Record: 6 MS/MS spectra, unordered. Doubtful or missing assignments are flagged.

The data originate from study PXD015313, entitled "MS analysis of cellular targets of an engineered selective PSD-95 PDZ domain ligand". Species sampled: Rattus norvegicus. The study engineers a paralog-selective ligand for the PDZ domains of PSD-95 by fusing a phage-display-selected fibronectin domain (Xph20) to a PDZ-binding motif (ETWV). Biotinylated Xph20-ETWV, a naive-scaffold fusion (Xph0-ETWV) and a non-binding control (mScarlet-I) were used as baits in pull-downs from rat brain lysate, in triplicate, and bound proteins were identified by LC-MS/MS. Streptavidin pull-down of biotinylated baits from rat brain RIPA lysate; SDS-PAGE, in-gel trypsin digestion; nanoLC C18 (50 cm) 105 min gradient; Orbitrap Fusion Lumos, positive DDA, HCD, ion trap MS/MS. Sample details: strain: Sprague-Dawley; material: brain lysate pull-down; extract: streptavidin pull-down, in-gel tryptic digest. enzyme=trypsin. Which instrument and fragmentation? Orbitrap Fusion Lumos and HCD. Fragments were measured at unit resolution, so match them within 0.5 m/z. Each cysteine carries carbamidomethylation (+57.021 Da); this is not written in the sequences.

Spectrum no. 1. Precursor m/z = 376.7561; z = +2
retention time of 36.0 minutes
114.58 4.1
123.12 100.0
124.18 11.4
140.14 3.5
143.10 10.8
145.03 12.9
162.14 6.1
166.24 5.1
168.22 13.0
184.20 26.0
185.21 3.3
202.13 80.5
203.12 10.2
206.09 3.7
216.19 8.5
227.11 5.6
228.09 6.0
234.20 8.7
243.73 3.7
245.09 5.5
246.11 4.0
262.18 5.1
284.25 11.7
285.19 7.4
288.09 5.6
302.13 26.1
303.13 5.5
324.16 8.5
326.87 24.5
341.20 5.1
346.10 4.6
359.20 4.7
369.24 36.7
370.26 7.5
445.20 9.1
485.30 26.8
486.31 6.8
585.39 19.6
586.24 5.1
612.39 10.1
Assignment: no peptide assigned

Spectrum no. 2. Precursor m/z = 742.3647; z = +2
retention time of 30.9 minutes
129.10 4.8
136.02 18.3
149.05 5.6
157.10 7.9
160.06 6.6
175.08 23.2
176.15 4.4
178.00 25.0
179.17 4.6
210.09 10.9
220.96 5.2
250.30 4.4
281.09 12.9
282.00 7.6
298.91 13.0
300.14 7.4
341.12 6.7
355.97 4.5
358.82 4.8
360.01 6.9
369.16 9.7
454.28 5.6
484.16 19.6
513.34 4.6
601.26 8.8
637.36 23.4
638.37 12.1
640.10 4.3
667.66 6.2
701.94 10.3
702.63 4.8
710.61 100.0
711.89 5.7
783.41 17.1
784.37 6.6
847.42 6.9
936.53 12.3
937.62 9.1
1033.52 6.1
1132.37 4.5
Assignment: RM(ox)EDALDSYVIR (highly likely)
Modified residues: oxidation on M2
Explained intensity: 29%
Matched peaks: 129.10 a1, 136.02 imm(Y), 157.10 y1-H2O, 175.08 y1, 369.16 y3-H2O, 601.26 b5-H2O, 637.36 y5, 638.37 y5 13C, 936.53 y8, 937.62 y8 13C, 1033.52 y9-H2O

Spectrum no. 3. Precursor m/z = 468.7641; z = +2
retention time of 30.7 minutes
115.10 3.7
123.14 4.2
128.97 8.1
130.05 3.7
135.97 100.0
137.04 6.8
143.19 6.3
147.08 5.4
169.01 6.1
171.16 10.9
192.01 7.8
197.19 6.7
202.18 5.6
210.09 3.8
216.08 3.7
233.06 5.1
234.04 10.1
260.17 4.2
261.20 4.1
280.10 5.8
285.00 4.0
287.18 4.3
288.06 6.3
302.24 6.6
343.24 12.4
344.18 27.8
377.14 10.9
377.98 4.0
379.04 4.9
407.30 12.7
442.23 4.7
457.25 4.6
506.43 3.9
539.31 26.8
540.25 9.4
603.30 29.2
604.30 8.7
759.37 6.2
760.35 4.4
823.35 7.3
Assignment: IGYPVM(ox)IK (almost certain)
Modified residues: oxidation on M6
Explained intensity: 49%
Matched peaks: 128.97 y1-H2O, 135.97 imm(Y), 143.19 a2, 147.08 y1, 171.16 b2, 260.17 y2, 302.24 y5(2+), 407.30 y3, 506.43 y4, 603.30 y5, 604.30 y5 13C, 823.35 y7

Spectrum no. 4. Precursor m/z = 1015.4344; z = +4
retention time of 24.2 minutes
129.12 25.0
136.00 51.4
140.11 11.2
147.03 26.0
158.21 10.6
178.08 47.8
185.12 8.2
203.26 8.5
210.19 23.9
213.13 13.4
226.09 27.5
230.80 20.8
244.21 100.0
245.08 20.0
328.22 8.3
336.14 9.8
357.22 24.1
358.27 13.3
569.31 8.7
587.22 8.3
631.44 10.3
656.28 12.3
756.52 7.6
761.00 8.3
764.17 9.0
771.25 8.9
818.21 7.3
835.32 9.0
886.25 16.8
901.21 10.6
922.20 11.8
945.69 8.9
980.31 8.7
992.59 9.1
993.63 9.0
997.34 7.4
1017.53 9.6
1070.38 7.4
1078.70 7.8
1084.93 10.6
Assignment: no confident match

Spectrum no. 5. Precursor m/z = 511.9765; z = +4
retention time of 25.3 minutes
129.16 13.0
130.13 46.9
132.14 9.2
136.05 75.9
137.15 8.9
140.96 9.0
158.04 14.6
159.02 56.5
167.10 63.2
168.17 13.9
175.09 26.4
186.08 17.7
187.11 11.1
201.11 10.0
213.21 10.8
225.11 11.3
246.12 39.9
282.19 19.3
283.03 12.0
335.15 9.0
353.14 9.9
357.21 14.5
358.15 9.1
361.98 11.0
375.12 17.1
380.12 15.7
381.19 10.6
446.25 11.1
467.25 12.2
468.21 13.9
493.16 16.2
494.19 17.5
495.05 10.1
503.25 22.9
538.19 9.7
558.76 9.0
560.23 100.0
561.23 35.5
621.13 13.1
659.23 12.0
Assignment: unknown

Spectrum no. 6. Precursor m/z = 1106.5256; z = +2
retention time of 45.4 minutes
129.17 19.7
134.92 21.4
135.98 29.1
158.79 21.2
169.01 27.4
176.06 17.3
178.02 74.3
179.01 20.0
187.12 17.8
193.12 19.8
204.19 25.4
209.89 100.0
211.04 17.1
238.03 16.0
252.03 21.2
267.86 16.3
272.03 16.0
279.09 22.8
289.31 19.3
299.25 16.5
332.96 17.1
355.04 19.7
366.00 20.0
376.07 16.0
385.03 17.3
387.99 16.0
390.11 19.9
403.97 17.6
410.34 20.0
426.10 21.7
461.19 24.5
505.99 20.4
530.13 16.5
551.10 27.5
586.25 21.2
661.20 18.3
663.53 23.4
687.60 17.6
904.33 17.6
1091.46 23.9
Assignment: unknown